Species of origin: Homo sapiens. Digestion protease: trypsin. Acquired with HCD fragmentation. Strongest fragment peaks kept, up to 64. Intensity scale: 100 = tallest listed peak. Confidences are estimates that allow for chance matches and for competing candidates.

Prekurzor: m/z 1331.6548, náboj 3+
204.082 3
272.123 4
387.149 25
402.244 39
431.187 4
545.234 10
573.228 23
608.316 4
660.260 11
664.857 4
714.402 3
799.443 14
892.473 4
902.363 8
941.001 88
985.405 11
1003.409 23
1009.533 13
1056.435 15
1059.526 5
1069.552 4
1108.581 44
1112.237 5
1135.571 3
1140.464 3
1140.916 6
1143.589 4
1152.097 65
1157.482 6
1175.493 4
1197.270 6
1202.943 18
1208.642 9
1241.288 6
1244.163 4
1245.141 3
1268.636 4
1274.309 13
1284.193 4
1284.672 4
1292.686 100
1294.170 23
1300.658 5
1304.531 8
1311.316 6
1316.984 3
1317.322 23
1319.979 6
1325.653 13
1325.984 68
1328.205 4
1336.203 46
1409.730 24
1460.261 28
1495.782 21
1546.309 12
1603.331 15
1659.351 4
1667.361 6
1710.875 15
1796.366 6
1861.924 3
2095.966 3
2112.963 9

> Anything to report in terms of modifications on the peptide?
Yes, this peptide has carbamylation on the N-terminus and carbamidomethylation on C30.

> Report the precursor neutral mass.
Take the m/z, subtract 1.00728, multiply what remains by 3, and you get 3991.943 Da.

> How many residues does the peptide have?
36 residues.

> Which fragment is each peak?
{"272.123": "b_2+", "387.149": "b_3+", "402.244": "y_3+", "431.187": "int(SQNT)", "545.234": "a_4+", "573.228": "b_4+", "608.316": "y_10++", "660.260": "b_5+", "664.857": "y_11++", "714.402": "y_12++", "799.443": "y_14++", "892.473": "y_16++", "902.363": "b_7+", "941.001": "y_17++", "985.405": "b_8-H2O+", "1003.409": "b_8+", "1009.533": "y_18++", "1056.435": "b_9-H2O+", "1059.526": "y_9+", "1108.581": "y_20++", "1143.589": "y_21-NH3++", "1152.097": "y_21++", "1157.482": "b_10-H2O+", "1175.493": "b_10+", "1202.943": "y_33+++", "1208.642": "y_22++", "1241.288": "y_34+++", "1244.163": "y_23++", "1274.309": "y_35+++", "1292.686": "y_24++", "1325.653": "p-H2O+++", "1325.984": "p-NH3+++", "1336.203": "y_25++", "1409.730": "y_26++", "1460.261": "y_27++", "1495.782": "y_28++", "1546.309": "y_29++", "1603.331": "y_30++", "1667.361": "y_31++", "1710.875": "y_32++", "1796.366": "b_33++", "2112.963": "b_19+"}

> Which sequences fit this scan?
  [+43.0058]-EVDWSQNTATFSPAISPTHPGEGLVLRPLC[+57.0215]TADLNR | very strong, 99%